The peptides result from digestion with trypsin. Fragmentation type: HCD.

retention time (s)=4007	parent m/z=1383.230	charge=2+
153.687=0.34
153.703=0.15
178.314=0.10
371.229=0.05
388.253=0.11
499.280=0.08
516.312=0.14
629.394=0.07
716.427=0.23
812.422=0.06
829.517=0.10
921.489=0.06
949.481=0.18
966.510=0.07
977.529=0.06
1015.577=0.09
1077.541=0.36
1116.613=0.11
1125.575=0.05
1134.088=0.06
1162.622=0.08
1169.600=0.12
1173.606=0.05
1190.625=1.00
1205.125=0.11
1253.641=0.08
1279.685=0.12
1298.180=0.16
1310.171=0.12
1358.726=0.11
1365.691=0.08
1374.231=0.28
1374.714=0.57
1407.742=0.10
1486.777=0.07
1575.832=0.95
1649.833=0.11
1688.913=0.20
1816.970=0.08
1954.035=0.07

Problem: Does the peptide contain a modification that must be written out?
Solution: None to report.

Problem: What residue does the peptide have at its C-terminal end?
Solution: Lysine [K].

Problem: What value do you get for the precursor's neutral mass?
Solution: The calculation (m/z − 1.00728) × 2 returns 2764.445 Da.

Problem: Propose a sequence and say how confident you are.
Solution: GISVAAQNAHQLPAGAYTGEISLQQLK 99%

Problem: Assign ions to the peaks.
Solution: 388.253: y3+, 516.312: y4+, 629.394: y5+, 716.427: y6+, 829.517: y7+, 1015.577: y9+, 1116.613: y10+, 1279.685: y11+, 1407.742: y13+, 1575.832: y15+, 1688.913: y16+, 1816.970: y17+, 1954.035: y18+, 977.529: y18++, 1134.088: y21++, 1169.600: y22++, 1205.125: y23++, 1298.180: y25++, 499.280: b6+, 812.422: b9+, 949.481: b10+, 1077.541: b11+, 1190.625: b12+, 1358.726: b14+, 1486.777: b16+, 1649.833: b17+, 1125.575: b23++, 1253.641: b25++, 1310.171: b26++, 371.229: y3-NH3+, 1173.606: b12-NH3+, 921.489: a10+, 1162.622: a12+, 1374.231: precursor-H2O++, 1374.714: precursor-NH3++

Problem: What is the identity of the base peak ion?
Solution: m/z 1190.625 corresponds to b12+, i.e. the first 12 residues (GISVAAQNAHQL), charge 1+.

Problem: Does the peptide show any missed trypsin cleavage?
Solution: None present.